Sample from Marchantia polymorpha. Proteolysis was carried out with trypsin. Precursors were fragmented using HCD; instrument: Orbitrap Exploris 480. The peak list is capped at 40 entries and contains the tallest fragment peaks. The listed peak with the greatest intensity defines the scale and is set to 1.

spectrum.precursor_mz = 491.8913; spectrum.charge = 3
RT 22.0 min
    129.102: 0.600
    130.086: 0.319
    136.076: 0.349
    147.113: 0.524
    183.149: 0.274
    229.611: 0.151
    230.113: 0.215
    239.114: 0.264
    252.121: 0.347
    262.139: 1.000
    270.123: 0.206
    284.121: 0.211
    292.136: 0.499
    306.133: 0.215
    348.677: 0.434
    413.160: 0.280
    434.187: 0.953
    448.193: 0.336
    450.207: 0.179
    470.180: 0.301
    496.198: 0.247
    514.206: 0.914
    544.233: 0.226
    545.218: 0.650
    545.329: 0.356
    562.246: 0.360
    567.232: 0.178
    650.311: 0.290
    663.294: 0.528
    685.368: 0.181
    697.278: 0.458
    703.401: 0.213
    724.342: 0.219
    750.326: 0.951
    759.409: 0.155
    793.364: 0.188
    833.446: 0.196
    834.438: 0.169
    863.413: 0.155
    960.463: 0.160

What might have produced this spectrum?
M[+15.9949]QHTPLSTQGDDK
How sure: 0.99

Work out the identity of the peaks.
y1-H2O = 129.10, y1-NH3 = 130.09, y1 = 147.11, internal-TQ = 230.11, internal-HT = 239.11, y2 = 262.14, b5++ = 306.13, b3 = 413.16, y4 = 434.19, b4-CH4SO = 450.21, b4-H2O = 496.20, b4 = 514.21, y5-H2O = 544.23, y5-NH3 = 545.22, y5 = 562.25, y6 = 663.29, b6 = 724.34, y7 = 750.33, b7-H2O = 793.36, y8 = 863.41, y9 = 960.46

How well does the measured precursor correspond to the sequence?
Error in ppm: -3.0 (calculated m/z 491.8928).

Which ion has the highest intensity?
The signal at m/z 262.139 corresponds to y2, namely the last 2 residues (DK), charge 1+.

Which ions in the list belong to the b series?
b3, b4, b5 and b6.

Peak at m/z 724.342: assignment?
m/z 724.342 corresponds to b6, i.e. the first 6 residues (MQHTPL), charge 1+.